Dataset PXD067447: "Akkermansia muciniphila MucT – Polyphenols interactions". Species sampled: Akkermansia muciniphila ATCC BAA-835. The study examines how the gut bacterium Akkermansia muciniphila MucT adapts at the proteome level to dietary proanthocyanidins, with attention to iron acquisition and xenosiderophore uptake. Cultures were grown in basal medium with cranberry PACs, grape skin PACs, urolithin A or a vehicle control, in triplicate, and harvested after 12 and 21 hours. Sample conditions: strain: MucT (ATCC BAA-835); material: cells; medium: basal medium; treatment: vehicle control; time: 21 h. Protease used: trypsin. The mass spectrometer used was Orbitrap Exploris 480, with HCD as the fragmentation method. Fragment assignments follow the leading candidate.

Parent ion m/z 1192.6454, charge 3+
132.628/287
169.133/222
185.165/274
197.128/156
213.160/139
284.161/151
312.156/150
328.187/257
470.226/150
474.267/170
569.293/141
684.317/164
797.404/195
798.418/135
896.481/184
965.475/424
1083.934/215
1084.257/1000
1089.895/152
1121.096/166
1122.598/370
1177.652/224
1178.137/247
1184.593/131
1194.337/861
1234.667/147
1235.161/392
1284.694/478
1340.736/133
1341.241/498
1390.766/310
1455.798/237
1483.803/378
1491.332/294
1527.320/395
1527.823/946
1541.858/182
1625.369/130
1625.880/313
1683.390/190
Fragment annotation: y4+ = 474.267, y13+ = 1541.858, y21++ = 1234.667, y23++ = 1340.736, b2+ = 213.160, b3+ = 328.187, b8+ = 797.404, b9+ = 896.481, a2+ = 185.165, y21++ 13C = 1235.161
Candidate peptides: {"IVDPVSGEVIVDINDLINEKQAEQLEKIGIER": "60%"}